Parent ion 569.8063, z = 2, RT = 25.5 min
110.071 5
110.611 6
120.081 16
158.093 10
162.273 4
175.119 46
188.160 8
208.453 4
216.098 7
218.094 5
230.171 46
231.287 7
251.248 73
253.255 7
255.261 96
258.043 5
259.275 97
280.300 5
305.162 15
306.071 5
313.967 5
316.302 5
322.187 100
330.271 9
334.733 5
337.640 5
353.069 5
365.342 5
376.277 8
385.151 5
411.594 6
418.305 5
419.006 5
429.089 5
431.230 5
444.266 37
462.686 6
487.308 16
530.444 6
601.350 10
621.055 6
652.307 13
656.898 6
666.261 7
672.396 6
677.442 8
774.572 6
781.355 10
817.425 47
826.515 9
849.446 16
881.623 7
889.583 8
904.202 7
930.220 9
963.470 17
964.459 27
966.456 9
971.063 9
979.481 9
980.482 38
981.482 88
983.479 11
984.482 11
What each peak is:
y2 322.19
b5 817.43
y1 175.12
cleaved tag 230.17
immonium F 120.08
b2 487.31
y2-NH3 305.16
y5 652.31
b3 601.35
y1-NH3 158.09
y6 781.36
a1 330.27
Rank 1: K(+229.16)ENTDFR - 50%
Measured neutral mass: 1137.598 Da

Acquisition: The sample was obtained from Mytilus galloprovincialis. Sample conditions: run type: fraction series; material: gills; mixed conditions: control, solvent control (acetone) and TDCPP 10 µg/L at 7 and 28 days; extract: high pH reversed-phase peptide fraction; fraction: fraction 1. The protease used was trypsin. Run on LTQ Orbitrap Elite.